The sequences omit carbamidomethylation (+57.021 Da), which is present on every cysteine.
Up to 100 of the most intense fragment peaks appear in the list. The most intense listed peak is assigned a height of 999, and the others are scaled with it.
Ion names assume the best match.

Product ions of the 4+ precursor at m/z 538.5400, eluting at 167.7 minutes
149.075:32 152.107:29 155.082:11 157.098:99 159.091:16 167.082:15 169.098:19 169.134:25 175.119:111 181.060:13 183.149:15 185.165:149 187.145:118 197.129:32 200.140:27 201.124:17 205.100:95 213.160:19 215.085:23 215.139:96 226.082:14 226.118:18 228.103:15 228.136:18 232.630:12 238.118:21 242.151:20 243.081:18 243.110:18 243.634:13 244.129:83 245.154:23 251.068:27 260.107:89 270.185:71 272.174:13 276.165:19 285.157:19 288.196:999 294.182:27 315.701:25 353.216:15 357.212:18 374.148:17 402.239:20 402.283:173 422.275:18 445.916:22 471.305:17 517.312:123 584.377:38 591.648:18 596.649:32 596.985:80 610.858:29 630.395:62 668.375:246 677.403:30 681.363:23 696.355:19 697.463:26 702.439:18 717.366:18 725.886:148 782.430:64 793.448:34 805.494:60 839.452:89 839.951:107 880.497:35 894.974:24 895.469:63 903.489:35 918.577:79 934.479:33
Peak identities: {"175.12": "y1 +R", "402.28": "y3 +KV", "517.31": "y4 +D", "630.40": "y5 +L", "315.70": "y5++", "880.50": "y7 +SY", "610.86": "y10++ +RLA", "668.38": "y11++ +D", "445.92": "y11+++", "725.89": "y12++ +N(deam)", "782.43": "y13++ +L", "839.45": "y14++ +N", "903.49": "y15++ +Q", "215.14": "b2 +LT", "894.97": "y15-NH3++", "197.13": "b2-H2O", "187.15": "a2", "357.21": "internal LDK", "374.15": "internal MQN", "839.95": "y14++ isotope"}
Hits:
  LTMQNLN(deam)DRLASYLDKVR - low, 50%
  ITMQNLN(deam)DRLASYLDKVR - low, 50%
Precursor neutral mass: 2150.131 Da

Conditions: Species: Homo sapiens. Recorded for this sample: material: colon mucosa biopsy (sigmoid); clinical group: ulcerative colitis (non-inflamed tissue); method: nanoLC C18, Q Exactive Plus, positive DDA, label-free. Protein digestion was performed with trypsin. Fragmentation was done with HCD.